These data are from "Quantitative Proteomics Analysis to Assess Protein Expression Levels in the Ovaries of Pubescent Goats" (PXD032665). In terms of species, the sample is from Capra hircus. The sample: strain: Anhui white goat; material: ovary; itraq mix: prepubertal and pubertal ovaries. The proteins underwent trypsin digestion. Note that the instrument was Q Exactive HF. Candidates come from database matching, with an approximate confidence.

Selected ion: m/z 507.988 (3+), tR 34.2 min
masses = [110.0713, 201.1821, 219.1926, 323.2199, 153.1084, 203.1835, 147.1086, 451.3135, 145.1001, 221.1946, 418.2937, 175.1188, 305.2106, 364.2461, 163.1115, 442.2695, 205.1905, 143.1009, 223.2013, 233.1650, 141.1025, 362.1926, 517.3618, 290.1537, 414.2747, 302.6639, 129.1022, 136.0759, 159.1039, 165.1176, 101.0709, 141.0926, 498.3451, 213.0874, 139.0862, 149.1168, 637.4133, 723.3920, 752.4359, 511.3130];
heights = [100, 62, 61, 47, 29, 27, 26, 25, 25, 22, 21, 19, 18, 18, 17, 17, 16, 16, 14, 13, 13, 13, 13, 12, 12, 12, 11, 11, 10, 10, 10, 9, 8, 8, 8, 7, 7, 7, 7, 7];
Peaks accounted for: 175.1188 y1 +R, 498.3451 y4 +PIL, 418.2937 b1 +[+304.2054]-L, 517.3618 b2 +V, 637.4133 y5-NH3, 752.4359 y6-NH3, 110.0713 Imm-H, 305.2106 tag ion
Ranked matches:
1. [+304.2054]-LVHVDRPILR - 90%
Molecular formula: C62[13C]7H120N21[15N]O16 | Calculated monoisotopic mass: 1520.9458 Da | Bond coverage: 4 of 9 | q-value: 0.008 | Observed mass: 1520.942 Da